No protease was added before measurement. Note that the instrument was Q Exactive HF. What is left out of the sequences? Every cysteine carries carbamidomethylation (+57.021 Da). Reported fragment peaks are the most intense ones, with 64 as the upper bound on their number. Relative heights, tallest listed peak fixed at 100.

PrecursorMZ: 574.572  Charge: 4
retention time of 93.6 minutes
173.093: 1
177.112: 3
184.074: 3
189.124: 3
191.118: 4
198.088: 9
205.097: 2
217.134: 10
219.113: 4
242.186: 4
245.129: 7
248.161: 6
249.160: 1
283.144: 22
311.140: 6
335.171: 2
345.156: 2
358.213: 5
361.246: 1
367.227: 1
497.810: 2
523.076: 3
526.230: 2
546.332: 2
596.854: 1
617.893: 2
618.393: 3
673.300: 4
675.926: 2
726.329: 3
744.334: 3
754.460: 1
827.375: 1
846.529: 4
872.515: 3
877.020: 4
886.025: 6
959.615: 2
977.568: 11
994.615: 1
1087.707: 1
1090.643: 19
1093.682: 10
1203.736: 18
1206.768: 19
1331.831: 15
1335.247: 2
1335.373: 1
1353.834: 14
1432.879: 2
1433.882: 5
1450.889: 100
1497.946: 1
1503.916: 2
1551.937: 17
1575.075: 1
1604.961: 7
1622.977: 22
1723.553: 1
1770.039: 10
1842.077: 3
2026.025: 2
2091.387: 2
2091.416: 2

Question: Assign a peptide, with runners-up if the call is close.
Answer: YFGSAFATPFLVVRHQLLKT
How sure: 99%

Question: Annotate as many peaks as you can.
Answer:
| m/z | ion |
|---|---|
| 248.161 | y2 |
| 361.246 | y3 |
| 994.615 | y8 |
| 497.810 | y8^2 |
| 1093.682 | y9 |
| 1206.768 | y10 |
| 1353.834 | y11 |
| 1450.889 | y12 |
| 1551.937 | y13 |
| 1622.977 | y14 |
| 1770.039 | y15 |
| 311.140 | b2 |
| 526.230 | b5 |
| 673.300 | b6 |
| 744.334 | b7 |
| 1432.879 | y12-18 |
| 1604.961 | y14-18 |
| 877.020 | y15-17^2 |
| 726.329 | b7-18 |
| 827.375 | b8-18 |
| 283.144 | a2 |
| 173.093 | internal AT |
| 191.118 | internal AF-28 |
| 205.097 | internal FG |
| 217.134 | internal PF-28 |
| 219.113 | internal AF |
| 242.186 | internal LK |
| 245.129 | internal PF |
| 358.213 | internal PFL |

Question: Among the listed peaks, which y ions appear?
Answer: y2, y3, y8, y9, y10, y11, y12, y13, y14 and y15.